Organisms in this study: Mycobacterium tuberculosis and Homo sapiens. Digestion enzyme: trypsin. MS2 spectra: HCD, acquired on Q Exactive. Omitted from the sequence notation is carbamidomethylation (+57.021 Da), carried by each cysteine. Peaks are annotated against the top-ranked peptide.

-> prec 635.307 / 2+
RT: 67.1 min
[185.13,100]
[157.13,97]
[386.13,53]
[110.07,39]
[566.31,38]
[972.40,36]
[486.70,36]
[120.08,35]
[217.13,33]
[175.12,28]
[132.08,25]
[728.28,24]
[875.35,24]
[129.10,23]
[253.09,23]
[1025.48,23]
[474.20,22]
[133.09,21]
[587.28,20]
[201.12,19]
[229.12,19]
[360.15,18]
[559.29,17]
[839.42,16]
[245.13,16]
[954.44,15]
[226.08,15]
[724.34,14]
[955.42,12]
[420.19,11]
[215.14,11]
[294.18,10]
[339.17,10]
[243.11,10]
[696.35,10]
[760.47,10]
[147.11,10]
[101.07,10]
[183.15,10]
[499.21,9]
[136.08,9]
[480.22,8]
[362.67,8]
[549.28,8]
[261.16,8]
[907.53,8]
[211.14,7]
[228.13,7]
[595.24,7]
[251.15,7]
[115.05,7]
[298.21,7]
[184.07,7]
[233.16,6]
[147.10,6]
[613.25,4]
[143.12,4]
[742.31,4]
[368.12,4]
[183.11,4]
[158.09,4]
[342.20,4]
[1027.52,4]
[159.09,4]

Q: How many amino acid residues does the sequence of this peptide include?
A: The peptide is 11 residues long.

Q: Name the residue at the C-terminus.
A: Aspartate (D).

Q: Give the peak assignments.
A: y(3) (386.13), y(4) (499.21), y(5) (613.25), y(6) (728.28), y(7) (875.35), y(8) (972.40), y(8)++ (486.70), b(2) (185.13), b(3) (298.21), y(3)-H2O (368.12), y(5)-H2O (595.24), a(2) (157.13), int(LP-CO) (183.15), int(LP) (211.14), int(PF-CO) (217.13), int(NL) (228.13), int(PF) (245.13), int(LH) (251.15), int(HD) (253.09), int(PFD) (360.15), int(PFDN) (474.20), int(DNLH) (480.22), int(PFDNL) (587.28), int(PFDNLH) (724.34), H immonium (110.07), F immonium (120.08)

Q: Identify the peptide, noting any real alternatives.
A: {"ALLPFDNLHDD": "99%"}

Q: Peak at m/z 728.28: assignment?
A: Peak at m/z 728.28, assigned y(6): the last 6 residues (DNLHDD), charge 1+.

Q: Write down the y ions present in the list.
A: y3, y4, y5, y6, y7 and y8.

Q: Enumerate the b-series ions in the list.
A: b2 and b3.